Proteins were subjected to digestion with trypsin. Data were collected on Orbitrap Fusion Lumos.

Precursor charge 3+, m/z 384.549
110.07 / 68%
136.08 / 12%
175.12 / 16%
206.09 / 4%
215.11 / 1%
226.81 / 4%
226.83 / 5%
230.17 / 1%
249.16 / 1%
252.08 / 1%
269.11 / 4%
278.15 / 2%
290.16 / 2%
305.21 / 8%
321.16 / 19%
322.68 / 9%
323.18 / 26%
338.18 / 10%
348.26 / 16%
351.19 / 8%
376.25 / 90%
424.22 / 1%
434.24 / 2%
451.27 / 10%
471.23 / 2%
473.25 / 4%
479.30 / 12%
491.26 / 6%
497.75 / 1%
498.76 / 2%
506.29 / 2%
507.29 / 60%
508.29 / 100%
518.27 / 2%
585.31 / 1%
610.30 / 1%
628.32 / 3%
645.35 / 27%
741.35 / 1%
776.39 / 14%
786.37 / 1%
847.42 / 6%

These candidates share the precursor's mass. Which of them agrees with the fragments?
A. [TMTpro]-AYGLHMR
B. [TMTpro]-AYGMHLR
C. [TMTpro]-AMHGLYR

Answer: C ([TMTpro]-AMHGLYR). How many b and y ions match? 3 for A, 3 for B and 11 for C.

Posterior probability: 0.99
Identified fragments: 110.07 imm H; 136.08 imm Y; 175.12 y1; 269.11 MH internal; 305.21 whole tag; 321.16 y2-NH3; 322.68 b3++; 323.18 y5++; 338.18 y2; 348.26 a1; 351.19 b4++; 376.25 b1; 434.24 y3-NH3; 451.27 y3; 471.23 HGLY internal; 479.30 a2; 491.26 y4-NH3; 507.29 b2; 508.29 y4; 628.32 y5-NH3; 645.35 y5; 776.39 y6